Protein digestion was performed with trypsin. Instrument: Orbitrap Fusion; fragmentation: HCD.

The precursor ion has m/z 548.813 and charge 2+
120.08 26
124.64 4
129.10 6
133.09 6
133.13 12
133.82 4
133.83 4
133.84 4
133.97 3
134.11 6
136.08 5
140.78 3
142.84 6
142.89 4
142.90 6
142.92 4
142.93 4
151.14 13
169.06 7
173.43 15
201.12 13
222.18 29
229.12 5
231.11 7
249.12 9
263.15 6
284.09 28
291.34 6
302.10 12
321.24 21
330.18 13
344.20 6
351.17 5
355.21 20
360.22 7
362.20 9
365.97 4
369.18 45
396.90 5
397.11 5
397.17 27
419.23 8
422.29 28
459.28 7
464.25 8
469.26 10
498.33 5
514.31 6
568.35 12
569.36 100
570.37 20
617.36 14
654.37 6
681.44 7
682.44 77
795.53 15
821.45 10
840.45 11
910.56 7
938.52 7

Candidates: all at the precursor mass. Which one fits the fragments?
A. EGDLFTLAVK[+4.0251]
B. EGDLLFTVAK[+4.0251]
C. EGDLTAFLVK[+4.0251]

Candidate B. Matched b and y ions per candidate: 6 for A, 9 for B and 5 for C.

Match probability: 0.99
Assigned peaks:
569.36,y5
682.44,y6
222.18,y2
284.09,b3-H2O
422.29,y4
397.17,b4-H2O
120.08,imm(F)
321.24,y3
795.53,y7
201.12,internal TV
151.14,y1
302.10,b3
133.13,y1-H2O
249.12,internal FT
419.23,internal FTVA
910.56,y8
169.06,b2-H2O
231.11,internal FT-H2O
134.11,y1-NH3
229.12,internal DL